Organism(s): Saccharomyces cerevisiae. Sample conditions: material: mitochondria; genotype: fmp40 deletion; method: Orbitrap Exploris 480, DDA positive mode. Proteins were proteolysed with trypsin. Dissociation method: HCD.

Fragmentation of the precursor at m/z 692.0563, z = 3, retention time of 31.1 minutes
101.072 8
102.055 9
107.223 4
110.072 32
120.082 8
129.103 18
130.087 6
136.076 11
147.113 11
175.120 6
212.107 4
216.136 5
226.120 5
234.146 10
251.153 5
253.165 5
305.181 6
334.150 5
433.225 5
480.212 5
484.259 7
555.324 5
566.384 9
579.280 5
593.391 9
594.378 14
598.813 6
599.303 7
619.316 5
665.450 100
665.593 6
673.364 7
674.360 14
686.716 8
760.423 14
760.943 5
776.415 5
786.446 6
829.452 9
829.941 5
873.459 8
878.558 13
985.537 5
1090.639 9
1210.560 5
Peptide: EFRPTKPQPDPLLHIASK (prob. 0.90)
Modifications: none
Calculated mass: 2073.1371 Da
Error: +4.8 ppm
Explained intensity: 38%
Backbone bonds with an ion: 7 of 17
Measured neutral mass: 2073.147 Da
Residues whose order the peaks leave open: E1-R3, P4-Q8, P9-D10, P11-L13, H14-I15
Ion assignments: 101.072 is imm. Q | 102.055 is a1+ | 110.072 is imm. H | 120.082 is imm. F | 129.103 is y1-H2O+ | 130.087 is y1-NH3+ | 147.113 is y1+ | 216.136 is y2-H2O+ | 234.146 is y2+ | 305.181 is y3+ | 433.225 is b3+ | 484.259 is b8-NH3++ | 555.324 is y5+ | 598.813 is b10++ | 760.423 is b13++ | 878.558 is y8+ | 1090.639 is y10+